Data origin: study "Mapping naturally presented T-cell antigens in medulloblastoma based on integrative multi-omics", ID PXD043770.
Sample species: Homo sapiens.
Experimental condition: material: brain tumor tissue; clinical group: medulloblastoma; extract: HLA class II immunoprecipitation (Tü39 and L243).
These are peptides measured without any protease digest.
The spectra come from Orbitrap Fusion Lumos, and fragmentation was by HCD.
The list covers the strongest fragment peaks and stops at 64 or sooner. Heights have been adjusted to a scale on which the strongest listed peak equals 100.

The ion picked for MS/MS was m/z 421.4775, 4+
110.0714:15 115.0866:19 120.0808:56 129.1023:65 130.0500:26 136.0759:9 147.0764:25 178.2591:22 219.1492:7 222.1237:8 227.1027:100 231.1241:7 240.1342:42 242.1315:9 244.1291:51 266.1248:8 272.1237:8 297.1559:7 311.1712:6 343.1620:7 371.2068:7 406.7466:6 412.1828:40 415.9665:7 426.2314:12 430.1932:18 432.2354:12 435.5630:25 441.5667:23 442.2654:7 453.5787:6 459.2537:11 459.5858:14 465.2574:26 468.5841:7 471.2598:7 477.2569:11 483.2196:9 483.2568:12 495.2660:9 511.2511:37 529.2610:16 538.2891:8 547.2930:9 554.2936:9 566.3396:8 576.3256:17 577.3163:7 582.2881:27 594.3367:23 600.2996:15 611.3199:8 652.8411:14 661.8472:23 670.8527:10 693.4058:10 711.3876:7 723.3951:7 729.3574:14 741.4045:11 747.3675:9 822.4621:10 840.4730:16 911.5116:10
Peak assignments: 147.0764: y1 | 244.1291: y2 | 430.1932: b4 | 529.2610: b5 | 600.2996: b6 | 747.3675: b7 | 670.8527: b12^2 | 130.0500: y1-NH3 | 227.1027: y2-NH3 | 426.2314: y4-H2O | 554.2936: y5-H2O | 240.1342: b2-H2O | 297.1559: b3-H2O | 412.1828: b4-H2O | 511.2511: b5-H2O | 582.2881: b6-H2O | 729.3574: b7-H2O | 547.2930: b10-H2O^2 | 611.3199: b11-H2O^2 | 661.8472: b12-H2O^2 | 711.3876: b13-H2O^2 | 266.1248: int. HQ | 272.1237: int. GDV | 343.1620: int. GDVA | 495.2660: int. KHQT | 110.0714: Imm-H | 120.0808: Imm-F
Likeliest peptide: EKGDVAFVKHQTVPQ (confidence 0.99)
Monoisotopic mass: 1681.8788 Da | Precursor error: +1.3 ppm | Share of listed intensity explained: 56% | Cleavages seen: 7 of 14 | Organism: Homo sapiens | Residues whose order the peaks leave open: E1-D4, V8-T12